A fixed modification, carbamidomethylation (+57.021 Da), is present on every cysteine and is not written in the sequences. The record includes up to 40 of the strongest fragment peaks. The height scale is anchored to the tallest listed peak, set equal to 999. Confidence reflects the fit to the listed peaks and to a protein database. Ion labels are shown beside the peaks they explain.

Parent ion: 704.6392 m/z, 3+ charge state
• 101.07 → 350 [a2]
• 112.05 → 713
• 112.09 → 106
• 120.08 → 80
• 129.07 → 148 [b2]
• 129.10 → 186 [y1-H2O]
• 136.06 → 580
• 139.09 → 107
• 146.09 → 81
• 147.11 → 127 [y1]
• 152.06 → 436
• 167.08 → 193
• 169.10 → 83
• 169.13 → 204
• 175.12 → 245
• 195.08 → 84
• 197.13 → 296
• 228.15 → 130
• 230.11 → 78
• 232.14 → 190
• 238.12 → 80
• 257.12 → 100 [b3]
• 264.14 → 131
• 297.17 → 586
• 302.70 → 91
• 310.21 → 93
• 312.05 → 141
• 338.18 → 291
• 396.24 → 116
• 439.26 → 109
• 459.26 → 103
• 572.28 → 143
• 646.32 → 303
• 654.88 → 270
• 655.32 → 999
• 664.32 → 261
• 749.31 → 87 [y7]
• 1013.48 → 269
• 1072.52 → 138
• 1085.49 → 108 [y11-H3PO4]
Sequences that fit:
1. AGQPVIVS(+79.97)PPAS(+79.97)VNGDDNSK (confidence 85%)
2. other (confidence 15%)
PTMs: phosphorylation on S8 and phosphorylation on S12 | Elemental formula: C82H136N24O37P2 | Calculated mass: 2110.8973 Da | Matched intensity: 13% | Protein match: DUF8035 domain-containing protein (NCU09502, Q7S1G9) | Location: 587-606

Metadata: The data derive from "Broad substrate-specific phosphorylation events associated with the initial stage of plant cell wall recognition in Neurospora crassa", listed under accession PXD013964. Species of origin: Neurospora crassa. Experimental condition: strain: FGSC 2489; genotype: wild type; medium: Vogel's salts, pre-grown on 2% sucrose; treatment: D-xylose; dose: 2 mM; time: 2 minute; extract: IMAC phosphopeptide enrichment. Cleaved with trypsin. Mass spectrometer used: Q Exactive.